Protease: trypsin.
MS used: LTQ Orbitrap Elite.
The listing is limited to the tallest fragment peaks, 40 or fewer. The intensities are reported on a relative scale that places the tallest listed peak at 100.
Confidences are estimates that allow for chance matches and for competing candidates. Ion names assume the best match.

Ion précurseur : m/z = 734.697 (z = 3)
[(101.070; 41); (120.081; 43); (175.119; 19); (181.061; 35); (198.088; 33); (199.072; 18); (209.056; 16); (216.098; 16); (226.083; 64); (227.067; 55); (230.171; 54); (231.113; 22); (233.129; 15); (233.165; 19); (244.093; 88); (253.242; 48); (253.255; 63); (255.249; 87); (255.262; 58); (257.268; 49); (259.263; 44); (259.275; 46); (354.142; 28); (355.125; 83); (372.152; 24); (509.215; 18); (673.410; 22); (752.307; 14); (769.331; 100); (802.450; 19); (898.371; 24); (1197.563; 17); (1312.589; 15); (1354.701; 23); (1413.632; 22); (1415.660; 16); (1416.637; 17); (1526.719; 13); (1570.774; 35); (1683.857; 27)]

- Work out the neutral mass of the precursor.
  2201.069 Da. Working: subtract the proton mass 1.00728 from the m/z, then multiply by 3.

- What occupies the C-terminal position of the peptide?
  R, that is, arginine.

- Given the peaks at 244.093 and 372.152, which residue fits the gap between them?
  The gap comes to 128.059. The residue that fits is glutamine (Q), residue mass 128.059.

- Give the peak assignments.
  y1: 175.119
y4: 509.215
y6: 769.331
y7: 898.371
y9: 1354.701
y11: 1570.774
y12: 1683.857
b2: 244.093
b3: 372.152
y6-NH3: 752.307
b2-H2O: 226.083
b2-NH3: 227.067
b3-H2O: 354.142
b3-NH3: 355.125
a1: 101.070
a2: 216.098
internal TDVK[+229.1629]: 673.410
immonium F: 120.081
tag ion: 230.171

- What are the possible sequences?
  QDQFITDVK[+229.1629]EPYSC[+57.0215]SR (prob. 99%)

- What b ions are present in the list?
  b2 and b3.

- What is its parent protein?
  Vitellogenin (MGAL_10B083961, A0A8B6F3S5), residues 2536 to 2551.